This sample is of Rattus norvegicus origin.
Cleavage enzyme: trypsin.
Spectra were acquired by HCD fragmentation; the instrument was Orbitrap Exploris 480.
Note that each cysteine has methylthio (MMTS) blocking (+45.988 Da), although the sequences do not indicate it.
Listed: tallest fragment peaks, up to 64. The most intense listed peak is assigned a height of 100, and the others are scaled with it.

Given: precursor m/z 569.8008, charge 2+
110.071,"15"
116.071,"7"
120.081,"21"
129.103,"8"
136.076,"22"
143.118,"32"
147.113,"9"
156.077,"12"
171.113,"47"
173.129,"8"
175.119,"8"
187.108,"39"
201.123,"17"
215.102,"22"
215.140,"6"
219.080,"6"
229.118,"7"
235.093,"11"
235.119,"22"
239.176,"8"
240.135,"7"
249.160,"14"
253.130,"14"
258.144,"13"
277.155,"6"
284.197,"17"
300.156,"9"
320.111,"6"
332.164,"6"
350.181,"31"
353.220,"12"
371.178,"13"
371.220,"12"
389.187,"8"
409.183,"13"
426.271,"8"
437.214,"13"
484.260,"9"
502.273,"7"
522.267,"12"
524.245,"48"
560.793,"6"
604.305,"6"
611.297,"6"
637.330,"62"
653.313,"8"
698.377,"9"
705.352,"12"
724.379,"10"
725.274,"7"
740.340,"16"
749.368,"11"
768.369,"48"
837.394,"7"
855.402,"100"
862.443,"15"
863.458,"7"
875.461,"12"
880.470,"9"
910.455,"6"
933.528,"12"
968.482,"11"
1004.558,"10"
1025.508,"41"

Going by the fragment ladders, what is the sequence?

Precursor neutral mass is 1137.587 Da (m/z 569.8008, charge state 2+).

Stepping through the y ions from the C-terminus, beginning from water plus a proton (19.018):
y1 116.071: +97.053 = P
y2 253.130: +137.059 = H
y3 350.181: +97.051 = P
y4 437.214: +87.033 = S
y5 524.245: +87.031 = S
y6 637.330: +113.085 = L/I
y7 768.369: +131.039 = M
y8 855.402: +87.033 = S
y9 968.482: +113.080 = L/I
y10 1025.508: +57.026 = G
From the final y ion to the full peptide (MH+): 113.09 = L/I

We read the b series from the N-terminus, starting from a proton (1.007):
b2 171.113: +170.106 = a mass that would fit A + V, or G + L/I
b3 284.197: +113.084 = L/I
b5 502.273: +218.076 = a mass that would fit A + M(+15.99), or M + S

The peptide that matches is LGLSMLSSPHP, with a calculated mass of 1137.585 Da. Caveat: nothing in these steps tells L from I.

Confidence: 99%
Peak assignments: 116.071 = y1; 253.130 = y2; 350.181 = y3; 437.214 = y4; 524.245 = y5; 637.330 = y6; 768.369 = y7; 855.402 = y8; 968.482 = y9; 1025.508 = y10; 171.113 = b2; 284.197 = b3; 502.273 = b5; 235.119 = y2-H2O; 837.394 = y8-H2O; 353.220 = b4-H2O; 484.260 = b5-H2O; 143.118 = a2; 560.793 = p-H2O++; 173.129 = internal LS-CO; 201.123 = internal LS; 219.080 = internal SM; 240.135 = internal GLS-H2O; 258.144 = internal GLS; 332.164 = internal LSM; 389.187 = internal GLSM; 409.183 = internal SSPH; 110.071 = immonium H